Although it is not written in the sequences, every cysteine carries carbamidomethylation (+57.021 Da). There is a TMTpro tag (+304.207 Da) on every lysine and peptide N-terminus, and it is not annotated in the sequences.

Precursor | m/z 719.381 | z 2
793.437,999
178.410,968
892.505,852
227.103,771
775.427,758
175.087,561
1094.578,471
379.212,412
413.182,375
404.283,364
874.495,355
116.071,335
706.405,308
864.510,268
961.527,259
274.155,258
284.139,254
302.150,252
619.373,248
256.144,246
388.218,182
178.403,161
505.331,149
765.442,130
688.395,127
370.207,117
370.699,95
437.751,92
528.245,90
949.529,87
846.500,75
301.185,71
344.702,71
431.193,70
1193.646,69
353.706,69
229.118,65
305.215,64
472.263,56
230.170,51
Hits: {"VTNSSVW[Oxidation]VEP": "fairly confident"}
PTMs: oxidation on W7 | Chemical formula: C58[13C]7H101N13[15N]2O21 | Calculated monoisotopic mass: 1436.7472 Da | Bond coverage: 9 of 9 | Source protein: F-box only protein 2 (FBXO2, Q9UK22)
Assignments: b5 at 793.437 | b6 at 892.505 | y2-H2O at 227.103 | b5-H2O at 775.427 | b7 at 1094.578 | internal-W[Oxidation]VE-H2O at 413.182 | b1 at 404.283 | b6-H2O at 874.495 | y1 at 116.071 | b4 at 706.405 | a6 at 864.510 | internal-VW[Oxidation]-CO at 274.155 | internal-VW[Oxidation] at 302.150 | b3 at 619.373 | b2 at 505.331 | a5 at 765.442 | b4-H2O at 688.395 | y4-H2O at 528.245 | internal-W[Oxidation]VE at 431.193 | b8 at 1193.646 | internal-VE at 229.118 | cleaved tag at 305.215

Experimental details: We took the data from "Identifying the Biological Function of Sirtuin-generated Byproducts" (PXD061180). Sample species: Homo sapiens. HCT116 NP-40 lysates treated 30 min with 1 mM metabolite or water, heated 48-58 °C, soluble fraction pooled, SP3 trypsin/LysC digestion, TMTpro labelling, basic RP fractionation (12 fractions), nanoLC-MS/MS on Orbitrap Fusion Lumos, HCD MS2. Conditions of this sample: strain: HCT116; material: cell lysate; extract: soluble fraction after 48-58 °C heat gradient; multiplexed treatments: water control, O-acetyl-ADP-ribose, ADP-ribose, nicotinamide, NAD, AMP (1 mM each). The protease used was trypsin. Precursors were fragmented using HCD; instrument: Orbitrap Fusion Lumos.